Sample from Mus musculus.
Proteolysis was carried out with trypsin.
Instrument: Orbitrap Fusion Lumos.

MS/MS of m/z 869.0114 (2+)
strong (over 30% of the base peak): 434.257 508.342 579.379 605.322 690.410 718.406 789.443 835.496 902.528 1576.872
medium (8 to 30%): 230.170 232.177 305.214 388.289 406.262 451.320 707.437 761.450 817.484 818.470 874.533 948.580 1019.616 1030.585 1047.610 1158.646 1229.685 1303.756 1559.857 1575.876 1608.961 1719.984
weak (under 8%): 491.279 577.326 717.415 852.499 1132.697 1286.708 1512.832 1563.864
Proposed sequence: (tmtpro)-EGNLAIQQAGK(tmtpro) (confidence 99%)
Modifications: a TMTpro tag on the N-terminus and a TMTpro tag on K11
Mass error: +0.3 ppm
Matched intensity: 78%
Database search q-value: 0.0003
Source protein: Procollagen C-endopeptidase enhancer 2 (Pcolce2, Q8R4W6)
Taxon: Mus musculus
Neutral mass: 1736.008 Da
Peak annotations:
- 789.443: b5
- 718.406: b4
- 902.528: b6
- 508.342: y2
- 579.379: y3
- 605.322: b3
- 835.496: y5
- 690.410: y4-NH3
- 434.257: b1
- 1030.585: b7
- 948.580: y6
- 451.320: y1
- 305.214: tag ion
- 707.437: y4
- 818.470: y5-NH3
- 1019.616: y7
- 1158.646: b8
- 1229.685: b9
- 1303.756: y10
- 406.262: a1
- 761.450: a5
- 874.533: a6
- 577.326: a3
- 1132.697: y8
- 491.279: b2
- 1286.708: b10